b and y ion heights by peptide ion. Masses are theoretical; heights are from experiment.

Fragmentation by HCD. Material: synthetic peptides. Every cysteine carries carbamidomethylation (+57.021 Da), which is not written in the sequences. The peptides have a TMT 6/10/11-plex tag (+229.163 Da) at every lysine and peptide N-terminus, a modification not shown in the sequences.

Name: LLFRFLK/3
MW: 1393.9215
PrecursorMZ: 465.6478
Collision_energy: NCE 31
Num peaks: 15
245.184 5 y2++
318.718 2 y3++
343.254 25 b1
376.276 100 y1
380.258 67 b4++
396.768 5 y4++
453.792 13 b5++
456.338 63 b2
470.303 6 y5++
489.360 67 y2
510.334 16 b6++
526.845 29 y6++
603.407 27 b3
636.428 76 y3
1019.660 1 b6

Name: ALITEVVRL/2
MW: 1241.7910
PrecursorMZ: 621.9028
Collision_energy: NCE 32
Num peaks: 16
132.102 3 y1
288.203 10 y2
301.207 66 b1
387.271 6 y3
414.291 45 b2
486.340 50 y4
527.375 33 b3
556.355 100 b8++
615.382 4 y5
628.423 10 b4
716.430 15 y6
757.466 42 b5
829.514 17 y7
856.534 26 b6
942.598 19 y8
955.603 11 b7

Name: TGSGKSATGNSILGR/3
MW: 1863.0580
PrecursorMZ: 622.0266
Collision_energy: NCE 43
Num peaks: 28
175.119 100 y1
232.140 28 y2
331.218 30 b1
345.224 25 y3
388.239 14 b2
445.279 19 b5++
458.309 11 y4
475.271 10 b3
488.795 20 b6++
524.314 24 b7++
532.293 7 b4
545.341 13 y5
574.837 18 b8++
603.348 23 b9++
659.383 7 y6
660.370 68 b10++
666.893 3 y11++
703.886 52 b11++
716.405 17 y7
738.920 4 y13++
760.428 7 b12++
767.431 12 y14++
816.970 2 b13++
817.453 15 y8
845.480 12 b14++
888.490 11 y9
975.522 16 y10
1319.732 2 b10

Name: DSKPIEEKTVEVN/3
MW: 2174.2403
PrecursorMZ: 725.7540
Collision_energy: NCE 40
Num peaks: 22
133.061 51 y1
232.129 11 y2
345.197 100 b1
361.172 1 y3
395.247 47 b3++
432.229 27 b2
443.774 15 b4++
500.316 18 b5++
564.837 29 b6++
629.358 21 b7++
789.487 18 b3
807.987 5 b8++
858.511 6 b9++
872.516 5 y11++
918.546 4 y6
972.566 8 b11++
999.624 5 b5
1047.588 3 y7
1128.667 7 b6
1176.631 3 y8
1257.709 6 b7
1386.768 4 y10

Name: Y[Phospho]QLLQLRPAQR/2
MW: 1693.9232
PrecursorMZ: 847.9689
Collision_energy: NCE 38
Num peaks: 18
175.119 98 y1
303.178 16 y2
471.267 100 y4
473.200 78 b1
601.258 58 b2
611.873 23 y10++
612.839 24 b7++
627.369 10 y5
714.343 58 b3
740.453 18 y6
760.913 20 b10++
827.427 67 b4
868.511 23 y7
955.485 43 b5
981.595 12 y8
1068.569 19 b6
1224.670 16 b7
1392.760 11 b9

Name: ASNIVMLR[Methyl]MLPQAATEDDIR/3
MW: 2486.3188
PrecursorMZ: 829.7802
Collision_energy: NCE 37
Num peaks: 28
175.119 47 y1
288.203 100 y2
301.207 10 b1
388.239 4 b2
403.230 14 y3
502.282 9 b3
518.257 4 y4
558.270 3 y10++
564.842 4 b8++
615.366 15 b4
630.362 5 b9++
686.904 8 b10++
714.435 15 b5
799.460 7 b12++
834.978 8 b13++
845.475 14 b6
870.497 5 b14++
890.421 7 y8
958.559 6 b7
985.542 8 b16++
993.529 3 y17++
1043.055 11 b17++
1050.551 3 y18++
1094.067 13 y19++
1100.569 32 b18++
1115.533 19 y10
1157.111 3 b19++
1228.617 8 y11

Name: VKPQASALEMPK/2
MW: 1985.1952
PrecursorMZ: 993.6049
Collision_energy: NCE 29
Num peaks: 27
329.239 10 b1
376.276 5 y1
473.328 100 y2
570.861 3 b7++
604.369 30 y3
627.403 4 b8++
686.497 55 b2
691.924 20 b9++
733.412 10 y4
757.444 15 b10++
783.549 1 b3
805.971 2 b11++
829.489 27 y11++
846.496 5 y5
911.608 3 b4
917.533 3 y6
982.645 6 b5
1004.565 6 y7
1069.677 4 b6
1075.602 3 y8
1140.714 4 b7
1203.661 1 y9
1253.798 6 b8
1300.713 30 y10
1382.841 23 b9
1513.881 27 b10
1657.971 3 y11

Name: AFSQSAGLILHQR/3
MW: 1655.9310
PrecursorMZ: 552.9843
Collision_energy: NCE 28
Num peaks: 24
175.119 1 y1
220.622 2 y3++
277.164 2 y4++
303.178 2 y2
333.706 3 y5++
390.248 2 y6++
418.759 4 y7++
440.236 9 y3
448.276 1 b2
454.277 2 y8++
535.308 2 b3
553.320 100 y4
663.366 5 b4
666.405 10 y5
677.888 1 b11++
750.398 4 b5
779.489 2 y6
821.435 2 b6
836.510 8 y7
878.457 9 b7
907.547 2 y8
991.541 5 b8
994.579 1 y9
1104.625 1 b9

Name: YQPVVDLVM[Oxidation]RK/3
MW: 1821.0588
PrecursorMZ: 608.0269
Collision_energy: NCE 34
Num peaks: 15
266.692 8 y2++
376.276 31 y1
393.234 37 b1
446.286 100 y5++
503.799 2 y6++
521.292 75 b2
553.334 2 y7++
651.394 20 y9++
679.412 4 y3
715.424 8 y10++
717.413 16 b4
816.482 8 b5
931.509 75 b6
1044.593 8 b7
1143.661 4 b8

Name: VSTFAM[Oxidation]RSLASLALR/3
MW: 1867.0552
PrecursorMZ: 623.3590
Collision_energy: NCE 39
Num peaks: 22
175.119 100 y1
288.203 6 y2
329.239 27 b1
359.240 8 y3
416.271 9 b2
472.324 7 y4
493.809 18 y9++
517.318 32 b3
519.784 5 b7++
559.356 24 y5
567.327 4 y10++
630.393 41 y6
655.360 5 b10++
664.387 32 b4
698.876 16 b11++
735.424 27 b5
743.477 21 y7
755.418 10 b12++
770.419 2 y14++
790.937 11 b13++
830.509 34 y8
847.479 3 b14++